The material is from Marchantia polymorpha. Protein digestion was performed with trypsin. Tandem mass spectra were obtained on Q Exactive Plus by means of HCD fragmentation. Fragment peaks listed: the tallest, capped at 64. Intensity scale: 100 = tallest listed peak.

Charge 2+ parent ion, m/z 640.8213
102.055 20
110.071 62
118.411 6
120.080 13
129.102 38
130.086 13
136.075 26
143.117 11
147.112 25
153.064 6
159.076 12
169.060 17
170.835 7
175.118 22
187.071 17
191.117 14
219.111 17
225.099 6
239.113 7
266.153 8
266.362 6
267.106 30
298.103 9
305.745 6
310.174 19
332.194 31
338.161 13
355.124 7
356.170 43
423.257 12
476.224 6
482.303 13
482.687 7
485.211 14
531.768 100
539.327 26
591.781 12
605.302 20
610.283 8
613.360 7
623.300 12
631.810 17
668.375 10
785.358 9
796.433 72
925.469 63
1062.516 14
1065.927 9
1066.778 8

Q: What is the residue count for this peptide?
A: The peptide is 12 residues long.

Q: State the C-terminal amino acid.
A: Arginine (R)

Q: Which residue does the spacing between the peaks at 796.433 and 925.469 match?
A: Here the gap is 129.036, a match for glutamate (E) with its residue mass of 129.043.

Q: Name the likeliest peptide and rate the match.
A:
1) AFHEGAEGPPLR, 0.99

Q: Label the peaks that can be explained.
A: 102.06 immonium E; 110.07 immonium H; 120.08 immonium F; 159.08 int. EG-CO; 169.06 int. EG-H2O; 175.12 y1; 187.07 int. EG; 191.12 a2; 219.11 b2; 239.11 int. HE-CO; 267.11 int. HE; 338.16 b3-H2O; 356.17 b3; 482.30 y4; 485.21 b4; 531.77 y10^2; 539.33 y5; 605.30 y11^2; 631.81 parent-H2O^2; 668.38 y6; 796.43 y8; 925.47 y9

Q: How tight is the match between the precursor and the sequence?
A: The theoretical value, m/z 640.8227, yields a relative error of -2.3 ppm.

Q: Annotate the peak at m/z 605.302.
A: For m/z 605.302, the assignment is y11^2: the last 11 residues (FHEGAEGPPLR), charge 2+.